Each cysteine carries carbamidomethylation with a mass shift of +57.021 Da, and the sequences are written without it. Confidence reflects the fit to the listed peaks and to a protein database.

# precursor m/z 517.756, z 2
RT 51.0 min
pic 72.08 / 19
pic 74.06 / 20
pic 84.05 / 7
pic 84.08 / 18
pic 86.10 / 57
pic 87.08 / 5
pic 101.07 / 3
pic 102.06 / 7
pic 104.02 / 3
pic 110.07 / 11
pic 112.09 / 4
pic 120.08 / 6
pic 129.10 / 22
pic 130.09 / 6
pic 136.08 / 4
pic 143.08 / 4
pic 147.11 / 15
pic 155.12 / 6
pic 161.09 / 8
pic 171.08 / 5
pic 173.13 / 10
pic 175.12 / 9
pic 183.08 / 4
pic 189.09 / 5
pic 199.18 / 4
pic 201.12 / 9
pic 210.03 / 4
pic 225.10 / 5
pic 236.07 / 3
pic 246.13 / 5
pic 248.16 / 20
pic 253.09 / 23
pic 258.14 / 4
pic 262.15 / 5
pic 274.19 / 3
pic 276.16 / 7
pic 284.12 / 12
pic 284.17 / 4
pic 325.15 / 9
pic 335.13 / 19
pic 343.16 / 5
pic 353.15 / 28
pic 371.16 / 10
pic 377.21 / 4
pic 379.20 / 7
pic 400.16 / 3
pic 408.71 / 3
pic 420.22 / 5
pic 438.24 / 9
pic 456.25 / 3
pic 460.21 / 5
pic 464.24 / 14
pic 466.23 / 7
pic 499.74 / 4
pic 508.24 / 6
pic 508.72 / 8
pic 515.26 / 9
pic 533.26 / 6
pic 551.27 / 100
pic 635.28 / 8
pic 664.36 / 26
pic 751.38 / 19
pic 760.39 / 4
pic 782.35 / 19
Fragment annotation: imm. T = 74.06; a1 = 84.05; imm. K-NH3 = 84.08; imm. L/I = 86.10; imm. Q = 101.07; imm. E = 102.06; y1-H2O = 129.10; y1-NH3 = 130.09; y1 = 147.11; internal TS-CO = 161.09; internal TS-H2O = 171.08; internal SI-CO = 173.13; b2 = 183.08; internal TS = 189.09; internal SI = 201.12; y2 = 248.16; b3 = 284.12; a4 = 343.16; b4-H2O = 353.15; b4 = 371.16; y3 = 377.21; y4 = 464.24; b5-H2O = 466.23; y5-H2O = 533.26; y5 = 551.27; y6 = 664.36; y7 = 751.38
ID: (-17.03)-QATSISSETK (0.99)
Calculated mass: 1033.4928 Da; Explained intensity: 63%; Backbone bonds with an ion: 8 of 9; Source protein: DNA mismatch repair protein Msh6 (MSH6, P52701); Taxon: Homo sapiens

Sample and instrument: The sample derives from Homo sapiens. The sample: material: glioblastoma cell line cells. Method used for fragmentation: HCD.